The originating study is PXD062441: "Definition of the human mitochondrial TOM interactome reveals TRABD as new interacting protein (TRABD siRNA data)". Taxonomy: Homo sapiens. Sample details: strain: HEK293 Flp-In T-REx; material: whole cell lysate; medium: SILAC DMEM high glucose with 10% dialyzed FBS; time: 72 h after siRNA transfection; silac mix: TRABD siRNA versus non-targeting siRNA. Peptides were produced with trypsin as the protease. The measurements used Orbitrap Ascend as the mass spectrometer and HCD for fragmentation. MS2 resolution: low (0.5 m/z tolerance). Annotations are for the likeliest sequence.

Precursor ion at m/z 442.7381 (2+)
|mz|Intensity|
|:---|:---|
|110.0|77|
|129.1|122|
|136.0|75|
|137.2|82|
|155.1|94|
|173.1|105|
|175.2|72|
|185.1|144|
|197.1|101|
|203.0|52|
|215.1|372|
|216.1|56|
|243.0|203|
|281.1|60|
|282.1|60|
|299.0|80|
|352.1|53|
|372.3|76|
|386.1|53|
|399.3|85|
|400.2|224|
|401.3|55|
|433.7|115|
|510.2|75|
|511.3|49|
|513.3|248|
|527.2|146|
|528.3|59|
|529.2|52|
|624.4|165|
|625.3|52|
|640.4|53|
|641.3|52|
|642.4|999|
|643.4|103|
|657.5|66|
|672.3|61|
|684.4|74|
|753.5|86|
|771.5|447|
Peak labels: 185.1 is y1, 299.0 is y2, 400.2 is y3, 513.3 is y4, 642.4 is y5, 771.5 is y6, 386.1 is y6(2+), 243.0 is b2, 372.3 is b3, 281.1 is y2-H2O, 282.1 is y2-NH3, 624.4 is y5-H2O, 753.5 is y6-H2O, 215.1 is a2, 672.3 is a6, 433.7 is prec-H2O(2+), 401.3 is y3 isotope, 643.4 is y5 isotope
Rank 1: LEELTNR(+10) - very high
Formula: C30[13C]6H63N7[15N]4O14
Precursor mass error: -2.5 ppm
Matched intensity: 68%
Protein match: Coiled-coil domain-containing protein 6 (CCDC6, Q16204)
Location: 56-62
Organism: Homo sapiens